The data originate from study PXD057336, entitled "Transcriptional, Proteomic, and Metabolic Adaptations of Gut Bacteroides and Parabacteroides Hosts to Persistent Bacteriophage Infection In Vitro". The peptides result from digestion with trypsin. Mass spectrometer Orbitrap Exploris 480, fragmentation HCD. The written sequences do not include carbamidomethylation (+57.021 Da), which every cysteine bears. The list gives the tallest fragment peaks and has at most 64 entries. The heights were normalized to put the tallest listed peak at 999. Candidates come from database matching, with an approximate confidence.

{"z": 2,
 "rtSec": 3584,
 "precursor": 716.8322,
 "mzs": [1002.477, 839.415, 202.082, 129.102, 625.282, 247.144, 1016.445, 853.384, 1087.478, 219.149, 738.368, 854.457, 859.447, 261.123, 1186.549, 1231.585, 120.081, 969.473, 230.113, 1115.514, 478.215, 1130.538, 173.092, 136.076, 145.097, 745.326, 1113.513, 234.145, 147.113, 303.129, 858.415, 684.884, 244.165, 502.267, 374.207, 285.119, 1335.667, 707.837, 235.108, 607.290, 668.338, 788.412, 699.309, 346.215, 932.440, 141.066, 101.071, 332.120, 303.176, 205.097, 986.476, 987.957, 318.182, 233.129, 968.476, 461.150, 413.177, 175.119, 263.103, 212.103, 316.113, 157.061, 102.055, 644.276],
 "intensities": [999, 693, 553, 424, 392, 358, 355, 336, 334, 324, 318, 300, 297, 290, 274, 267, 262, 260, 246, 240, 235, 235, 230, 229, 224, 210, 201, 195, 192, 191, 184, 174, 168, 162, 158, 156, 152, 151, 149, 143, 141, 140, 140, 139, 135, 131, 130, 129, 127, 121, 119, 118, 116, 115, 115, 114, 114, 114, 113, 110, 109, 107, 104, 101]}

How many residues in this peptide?
Residue count: 12.

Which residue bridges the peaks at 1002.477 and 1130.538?
The residue matching the gap of 128.061 is glutamine (Q), residue mass 128.059.

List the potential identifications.
SNTQYTLFDESK
Confidence in the match: 90%
Other candidates: SNTQYTIFDESK (prob. 10%)
Mass alone cannot separate the I and L versions.

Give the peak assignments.
147.11 (y1), 234.15 (y2), 478.22 (y4), 625.28 (y5), 738.37 (y6), 839.42 (y7), 1002.48 (y8), 1130.54 (y9), 1231.59 (y10), 202.08 (b2), 303.13 (b3), 129.10 (y1-H2O), 1113.51 (y9-NH3), 607.29 (y10-H2O 2+), 285.12 (b3-H2O), 413.18 (b4-H2O), 101.07 (imm. Q), 102.06 (imm. E), 120.08 (imm. F), 136.08 (imm. Y)
Likely interfering peptide: GFIEQLTAHCEK (2+), giving 205.10 (b2), 318.18 (b3), 745.33 (y6), 858.42 (y7), 986.48 (y8), 1115.51 (y9)